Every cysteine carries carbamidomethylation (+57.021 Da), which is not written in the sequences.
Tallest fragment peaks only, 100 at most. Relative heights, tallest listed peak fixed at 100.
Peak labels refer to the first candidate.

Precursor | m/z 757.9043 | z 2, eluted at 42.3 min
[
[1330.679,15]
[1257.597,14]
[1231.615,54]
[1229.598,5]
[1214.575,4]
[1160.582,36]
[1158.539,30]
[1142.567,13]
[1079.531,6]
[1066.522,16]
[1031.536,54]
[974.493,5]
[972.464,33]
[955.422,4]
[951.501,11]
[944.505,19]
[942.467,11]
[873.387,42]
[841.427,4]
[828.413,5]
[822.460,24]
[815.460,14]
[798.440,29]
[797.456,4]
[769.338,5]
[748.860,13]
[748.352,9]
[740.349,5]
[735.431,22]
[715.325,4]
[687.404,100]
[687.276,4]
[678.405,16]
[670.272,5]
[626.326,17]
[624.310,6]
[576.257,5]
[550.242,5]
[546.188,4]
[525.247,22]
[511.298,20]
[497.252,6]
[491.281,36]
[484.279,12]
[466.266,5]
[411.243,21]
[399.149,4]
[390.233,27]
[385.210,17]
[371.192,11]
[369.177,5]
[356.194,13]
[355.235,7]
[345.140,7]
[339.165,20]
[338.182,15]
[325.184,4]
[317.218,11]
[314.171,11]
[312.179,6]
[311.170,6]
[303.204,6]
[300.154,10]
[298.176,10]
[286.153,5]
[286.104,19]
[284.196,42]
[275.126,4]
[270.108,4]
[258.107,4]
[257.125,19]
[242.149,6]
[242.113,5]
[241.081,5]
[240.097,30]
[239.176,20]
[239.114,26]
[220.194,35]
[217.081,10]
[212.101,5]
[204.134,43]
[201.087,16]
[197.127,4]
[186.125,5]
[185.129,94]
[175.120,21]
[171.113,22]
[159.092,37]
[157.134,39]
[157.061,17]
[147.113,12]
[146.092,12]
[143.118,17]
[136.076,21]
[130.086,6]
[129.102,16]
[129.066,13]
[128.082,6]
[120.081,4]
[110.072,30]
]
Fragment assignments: {"147.113": "y1 +K", "204.134": "y2 +G", "303.204": "y3 +V", "390.233": "y4 +S", "491.281": "y5 +T", "687.404": "y7 +PV", "815.460": "y8 +Q", "944.505": "y9 +E", "1031.536": "y10 +S", "1160.582": "y11 +E", "1231.615": "y12 +A", "1330.679": "y13 +V", "185.129": "b2 +LA", "284.196": "b3 +V", "355.235": "b4 +A", "484.279": "b5 +E", "828.413": "b8 +SEQ", "129.102": "y1-H2O", "130.086": "y1-NH3", "186.125": "y2-H2O", "797.456": "y8-H2O", "798.440": "y8-NH3", "1142.567": "y11-H2O", "1214.575": "y12-NH3", "466.266": "b5-H2O", "157.134": "a2", "143.118": "internal AV-CO", "171.113": "internal AV", "197.127": "internal PV", "201.087": "internal AE", "217.081": "internal ES", "240.097": "internal EQ-H2O", "242.149": "internal AVA", "258.107": "internal EQ", "298.176": "internal PVT", "300.154": "internal VAE", "325.184": "internal QPV", "345.140": "internal SEQ", "371.192": "internal AVAE", "385.210": "internal PVTS"}
Best candidate: LAVAESEQPVTSVGK
Reliability: 99%
Elemental formula: C65H111N17O24; Monoisotopic mass: 1513.7988 Da; Error: -3.1 ppm; Share of listed intensity explained: 52%; Bond coverage: 12 of 14; Neutral mass: 1513.794 Da; Order taken from the database: L1-A2, P9-V10

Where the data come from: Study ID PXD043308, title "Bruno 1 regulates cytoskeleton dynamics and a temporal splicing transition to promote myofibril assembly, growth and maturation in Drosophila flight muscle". Species sampled: Drosophila melanogaster. Experimental condition: material: flight muscle. Peptides were produced with trypsin as the protease. The instrument was Q Exactive HF, and the fragmentation method was HCD.